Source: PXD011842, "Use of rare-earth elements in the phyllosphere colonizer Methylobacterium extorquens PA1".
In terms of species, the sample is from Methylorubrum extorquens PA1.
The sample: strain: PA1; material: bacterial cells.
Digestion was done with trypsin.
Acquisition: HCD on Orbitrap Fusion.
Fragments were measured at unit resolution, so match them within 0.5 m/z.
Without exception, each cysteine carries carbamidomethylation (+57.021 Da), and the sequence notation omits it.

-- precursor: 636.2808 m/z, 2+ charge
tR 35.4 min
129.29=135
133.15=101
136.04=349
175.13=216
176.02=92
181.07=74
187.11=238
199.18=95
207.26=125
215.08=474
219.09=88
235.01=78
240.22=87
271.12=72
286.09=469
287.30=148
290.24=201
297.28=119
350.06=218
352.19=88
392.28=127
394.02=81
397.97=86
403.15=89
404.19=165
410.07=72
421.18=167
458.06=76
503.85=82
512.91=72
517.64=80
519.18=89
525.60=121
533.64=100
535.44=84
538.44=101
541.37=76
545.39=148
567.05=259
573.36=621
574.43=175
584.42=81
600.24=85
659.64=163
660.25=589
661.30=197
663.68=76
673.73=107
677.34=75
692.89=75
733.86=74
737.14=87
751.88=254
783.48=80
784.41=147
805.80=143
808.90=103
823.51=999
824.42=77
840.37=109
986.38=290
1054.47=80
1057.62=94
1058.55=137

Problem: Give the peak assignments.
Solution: 175.13 y1+, 290.24 y2+, 573.36 y5+, 660.25 y6+, 823.51 y7+, 986.38 y8+, 215.08 b2+, 286.09 b3+, 458.06 y4-H2O+, 187.11 a2+, 421.18 a4+, 136.04 immonium Y, 574.43 y5+ isotope, 661.30 y6+ isotope, 824.42 y7+ isotope

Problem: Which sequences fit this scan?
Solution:
1. VDAYYSPADDR	near certain

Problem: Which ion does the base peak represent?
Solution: It is y7+ at m/z 823.51: the last 7 residues (YSPADDR), charge 1+.